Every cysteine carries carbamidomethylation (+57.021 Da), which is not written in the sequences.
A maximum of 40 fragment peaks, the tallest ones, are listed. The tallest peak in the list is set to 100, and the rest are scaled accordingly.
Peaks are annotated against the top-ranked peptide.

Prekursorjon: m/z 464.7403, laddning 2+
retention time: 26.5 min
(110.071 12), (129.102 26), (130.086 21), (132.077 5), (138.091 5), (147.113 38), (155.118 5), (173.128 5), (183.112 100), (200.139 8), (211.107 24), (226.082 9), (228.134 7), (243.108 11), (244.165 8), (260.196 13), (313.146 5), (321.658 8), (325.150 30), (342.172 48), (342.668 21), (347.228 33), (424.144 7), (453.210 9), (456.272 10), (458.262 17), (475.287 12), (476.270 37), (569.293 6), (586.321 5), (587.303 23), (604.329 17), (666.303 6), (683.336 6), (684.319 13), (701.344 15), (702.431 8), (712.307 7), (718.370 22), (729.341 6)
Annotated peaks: 147.11 is y1; 260.20 is y2; 347.23 is y3; 476.27 is y4; 604.33 is y5; 718.37 is y6; 211.11 is b2; 325.15 is b3; 453.21 is b4; 129.10 is y1-18; 130.09 is y1-17; 458.26 is y4-18; 586.32 is y5-18; 587.30 is y5-17; 701.34 is y6-17; 183.11 is a2; 243.11 is internal-NQ
Interpretation: (-17.03)-QVNQESLK
Reliability: very strong
Could also be: n/a
PTMs: cyclisation to pyroglutamate on the N-terminus; Elemental formula: C39H65N11O15; Bonds covered: 6 of 7; Protein match: Interferon epsilon (IFNE, Q86WN2)

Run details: Sample from Homo sapiens. Protease for the digest: trypsin. Acquired with HCD fragmentation.